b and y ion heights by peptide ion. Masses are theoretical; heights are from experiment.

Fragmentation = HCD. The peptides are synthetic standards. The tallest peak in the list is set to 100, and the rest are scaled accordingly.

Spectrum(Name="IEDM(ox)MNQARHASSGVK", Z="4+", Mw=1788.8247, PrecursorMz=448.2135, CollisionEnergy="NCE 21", peakList={147.113: (3, "y1"), 243.134: (17, "b2"), 274.656: (2, "y6++"), 303.203: (1, "y3"), 343.185: (1, "y7++"), 358.161: (1, "b3"), 385.539: (1, "y11+++"), 390.235: (2, "y4"), 414.850: (1, "b10+++"), 421.236: (1, "y8++"), 429.219: (2, "y12+++"), 438.529: (1, "b11+++"), 456.754: (8, "y9++"), 467.540: (1, "b12+++"), 477.267: (3, "y5"), 478.231: (6, "y13+++"), 505.196: (3, "b4"), 515.558: (1, "b14+++"), 516.573: (100, "y14+++"), 520.783: (7, "y10++"), 548.580: (2, "b15+++"), 559.587: (74, "y15+++"), 577.805: (8, "y11++"), 621.771: (3, "b10++"), 636.237: (1, "b5"), 643.325: (8, "y12++"), 685.363: (1, "y7"), 716.843: (2, "y13++"), 772.833: (3, "b14++"), 774.356: (1, "y14++")})

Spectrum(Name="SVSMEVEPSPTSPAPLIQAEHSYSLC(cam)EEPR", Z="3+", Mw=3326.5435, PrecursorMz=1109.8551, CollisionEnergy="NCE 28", peakList={175.119: (3, "y1"), 187.108: (3, "b2"), 272.172: (13, "y2"), 274.140: (10, "b3"), 401.214: (2, "y3"), 405.180: (4, "b4"), 534.223: (16, "b5"), 633.291: (11, "b6"), 690.288: (2, "y5"), 762.334: (10, "b7"), 803.352: (4, "y13++"), 803.372: (4, "y6"), 964.962: (10, "y16++"), 1049.007: (14, "y18++"), 1053.467: (3, "y8"), 1092.523: (8, "y19++"), 1140.499: (6, "y9"), 1191.573: (21, "y21++"), 1235.089: (6, "y22++"), 1277.558: (5, "y10"), 1283.616: (100, "y23++"), 1348.137: (12, "y24++"), 1397.671: (5, "y25++"), 1477.638: (3, "y12"), 1605.696: (4, "y13")})

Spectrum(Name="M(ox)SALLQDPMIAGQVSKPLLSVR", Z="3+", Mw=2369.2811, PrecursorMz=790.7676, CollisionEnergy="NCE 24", peakList={175.119: (10, "y1"), 235.075: (49, "b2"), 306.112: (53, "b3"), 419.196: (45, "b4"), 532.280: (20, "b5"), 627.880: (7, "y12++"), 660.339: (10, "b6"), 684.440: (16, "y6"), 775.365: (9, "b7"), 798.469: (80, "y15++"), 855.982: (63, "y16++"), 899.567: (7, "y8"), 920.011: (100, "y17++"), 976.554: (81, "y18++"), 1033.096: (44, "y19++"), 1068.614: (22, "y20++"), 1254.753: (7, "y12")})

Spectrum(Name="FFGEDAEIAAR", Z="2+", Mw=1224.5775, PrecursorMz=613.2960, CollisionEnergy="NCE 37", peakList={175.119: (19, "y1"), 246.156: (6, "y2"), 295.144: (14, "b2"), 317.193: (14, "y3"), 352.166: (8, "b3"), 430.277: (25, "y4"), 481.208: (1, "b4"), 559.320: (14, "y5"), 596.235: (1, "b5"), 630.357: (48, "y6"), 745.384: (33, "y7"), 874.427: (11, "y8"), 931.448: (100, "y9"), 1078.516: (13, "y10")})

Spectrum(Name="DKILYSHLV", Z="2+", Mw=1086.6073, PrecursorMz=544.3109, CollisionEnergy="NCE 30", peakList={118.086: (8, "y1"), 231.170: (21, "y2"), 244.129: (89, "b2"), 357.213: (77, "b3"), 368.229: (25, "y3"), 429.229: (56, "b7++"), 455.261: (32, "y4"), 470.297: (22, "b4"), 485.771: (25, "b8++"), 486.797: (21, "y8++"), 618.325: (51, "y5"), 633.361: (9, "b5"), 720.393: (7, "b6"), 731.409: (100, "y6"), 844.493: (75, "y7"), 857.452: (30, "b7"), 970.536: (3, "b8")})

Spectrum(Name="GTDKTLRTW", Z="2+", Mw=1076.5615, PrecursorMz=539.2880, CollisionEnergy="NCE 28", peakList={159.076: (8, "b2"), 205.097: (12, "y1"), 274.103: (1, "b3"), 306.145: (10, "y2"), 386.719: (6, "b7++"), 402.198: (7, "b4"), 402.740: (26, "y6++"), 437.243: (16, "b8++"), 460.253: (30, "y7++"), 462.246: (15, "y3"), 503.246: (8, "b5"), 510.777: (15, "y8++"), 575.330: (34, "y4"), 616.330: (3, "b6"), 676.378: (100, "y5"), 772.431: (7, "b7"), 804.473: (18, "y6"), 873.479: (4, "b8"), 919.500: (21, "y7")})

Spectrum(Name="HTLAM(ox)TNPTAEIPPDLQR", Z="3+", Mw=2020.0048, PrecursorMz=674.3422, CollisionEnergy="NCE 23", peakList={175.119: (1, "y1"), 363.201: (35, "y6++"), 393.184: (2, "b7++"), 419.743: (5, "y7++"), 492.234: (6, "b9++"), 527.753: (11, "b10++"), 570.270: (2, "b5"), 592.274: (28, "b11++"), 618.833: (2, "y11++"), 628.341: (2, "y5"), 648.816: (8, "b12++"), 725.394: (100, "y6"), 785.361: (17, "b7"), 838.478: (5, "y7"), 967.521: (7, "y8"), 983.461: (5, "b9"), 1038.558: (6, "y9"), 1054.499: (5, "b10"), 1183.541: (21, "b11"), 1296.625: (8, "b12")})

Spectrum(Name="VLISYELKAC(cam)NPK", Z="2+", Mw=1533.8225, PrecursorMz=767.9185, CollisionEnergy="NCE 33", peakList={147.113: (20, "y1"), 213.160: (100, "b2"), 244.166: (44, "y2"), 326.244: (6, "b3"), 358.208: (4, "y3"), 413.276: (7, "b4"), 518.239: (23, "y4"), 561.784: (9, "y9++"), 589.276: (49, "y5"), 605.300: (33, "y10++"), 661.842: (40, "y11++"), 705.382: (5, "b6"), 717.371: (39, "y6"), 718.384: (20, "y12++"), 830.455: (38, "y7"), 959.498: (33, "y8"), 1122.561: (34, "y9"), 1209.593: (72, "y10"), 1322.677: (23, "y11")})

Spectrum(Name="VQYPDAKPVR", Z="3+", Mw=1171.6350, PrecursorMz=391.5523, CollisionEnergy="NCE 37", peakList={175.119: (34, "y1"), 186.124: (3, "y3++"), 228.134: (16, "b2"), 250.171: (2, "y4++"), 274.187: (4, "y2"), 285.690: (7, "y5++"), 343.203: (9, "y6++"), 371.240: (100, "y3"), 391.198: (1, "b3"), 391.730: (34, "y7++"), 473.261: (1, "y8++"), 499.335: (17, "y4"), 570.372: (76, "y5"), 685.399: (52, "y6"), 782.452: (40, "y7"), 945.515: (1, "y8")})

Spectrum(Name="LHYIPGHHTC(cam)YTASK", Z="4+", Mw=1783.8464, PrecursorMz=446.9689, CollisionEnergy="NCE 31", peakList={147.113: (73, "y1"), 234.145: (41, "y2"), 251.150: (92, "b2"), 305.182: (41, "y3"), 365.165: (5, "y6++"), 368.835: (5, "y9+++"), 406.230: (44, "y4"), 414.214: (100, "b3"), 420.193: (26, "y11+++"), 478.248: (6, "b8++"), 484.219: (14, "y8++"), 527.298: (30, "b4"), 528.772: (10, "b9++"), 552.748: (20, "y9++"), 557.928: (12, "y14+++"), 569.293: (19, "y5"), 581.259: (23, "y10++"), 608.788: (21, "b10++"), 629.785: (65, "y11++"), 686.327: (7, "y12++"), 729.324: (9, "y6"), 830.371: (8, "y7"), 967.430: (17, "y8")})

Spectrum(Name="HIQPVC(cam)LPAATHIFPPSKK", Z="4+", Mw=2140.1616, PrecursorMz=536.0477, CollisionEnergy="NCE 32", peakList={147.113: (22, "y1"), 251.150: (12, "b2"), 275.208: (6, "y2"), 288.169: (9, "b5++"), 379.209: (37, "b3"), 431.915: (13, "y12+++"), 459.293: (4, "y4"), 556.345: (33, "y5"), 563.324: (8, "y10++"), 575.330: (33, "b5"), 598.843: (11, "y11++"), 647.369: (100, "y12++"), 703.414: (14, "y6"), 703.911: (5, "y13++"), 735.361: (24, "b6"), 783.927: (6, "y14++"), 816.498: (6, "y7"), 953.557: (6, "y8"), 1054.604: (5, "y9"), 1293.731: (6, "y12")})

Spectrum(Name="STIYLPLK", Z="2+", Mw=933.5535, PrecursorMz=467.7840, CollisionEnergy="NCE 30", peakList={147.113: (17, "y1"), 189.087: (50, "b2"), 260.197: (5, "y2"), 357.250: (100, "y3"), 373.744: (12, "y6++"), 465.234: (2, "b4"), 470.334: (37, "y4"), 633.397: (100, "y5"), 746.481: (88, "y6"), 847.529: (4, "y7")})